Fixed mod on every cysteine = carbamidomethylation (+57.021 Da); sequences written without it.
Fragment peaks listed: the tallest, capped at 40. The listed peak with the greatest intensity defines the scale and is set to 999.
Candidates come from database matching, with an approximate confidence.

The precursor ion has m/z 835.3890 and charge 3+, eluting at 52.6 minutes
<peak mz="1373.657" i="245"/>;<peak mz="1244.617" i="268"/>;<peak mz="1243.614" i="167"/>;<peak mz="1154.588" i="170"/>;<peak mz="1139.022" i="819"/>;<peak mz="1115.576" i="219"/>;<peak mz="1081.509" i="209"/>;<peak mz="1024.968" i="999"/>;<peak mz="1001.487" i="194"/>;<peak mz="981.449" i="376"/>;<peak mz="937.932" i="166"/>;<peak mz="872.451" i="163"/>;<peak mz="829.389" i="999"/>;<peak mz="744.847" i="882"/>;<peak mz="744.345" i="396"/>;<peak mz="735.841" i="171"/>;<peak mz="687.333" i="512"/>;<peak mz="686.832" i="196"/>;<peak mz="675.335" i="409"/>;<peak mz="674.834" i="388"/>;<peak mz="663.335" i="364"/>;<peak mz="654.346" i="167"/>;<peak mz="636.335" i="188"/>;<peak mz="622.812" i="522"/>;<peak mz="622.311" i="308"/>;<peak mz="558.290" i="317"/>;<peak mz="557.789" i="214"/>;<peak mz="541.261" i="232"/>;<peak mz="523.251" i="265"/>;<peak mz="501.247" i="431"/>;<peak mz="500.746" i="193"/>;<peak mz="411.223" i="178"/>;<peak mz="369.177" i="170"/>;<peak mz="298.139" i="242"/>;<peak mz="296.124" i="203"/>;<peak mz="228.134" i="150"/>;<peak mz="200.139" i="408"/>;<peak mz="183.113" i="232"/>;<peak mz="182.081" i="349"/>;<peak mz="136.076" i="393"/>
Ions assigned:
  136.076 imm(Y)
  182.081 y1
  200.139 a2
  228.134 b2
  523.251 y6
  744.345 y15-NH3^2
  829.389 p-H2O^3
  937.932 y19^2
  981.449 y20^2
  1024.968 y21^2
  1081.509 y22^2
  1139.022 y23^2
ID: QVDISSSEGPEPSPRRDGSGGGGIY
Confidence: highly likely, 90%
Lower-ranked matches: n/a
PTMs: none | Formula: C103H162N32O41 | Cleavages seen: 7 of 24 | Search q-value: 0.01 | From protein: Serine/threonine-protein kinase BRSK1 (BRSK1, Q8TDC3) | Species: Homo sapiens | Measured neutral mass: 2503.145 Da | Residues the ladder does not order: Q1-V2, S7-S19, G20-I24

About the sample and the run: Sample from Homo sapiens. The sample: material: prefrontal cortex, sarkosyl-insoluble filament extract; clinical group: FTLD-TDP type C; extract: sarkosyl-insoluble, chymotrypsin digest; fraction: 1. Protease used: chymotrypsin. These are HCD spectra acquired on Q Exactive Plus.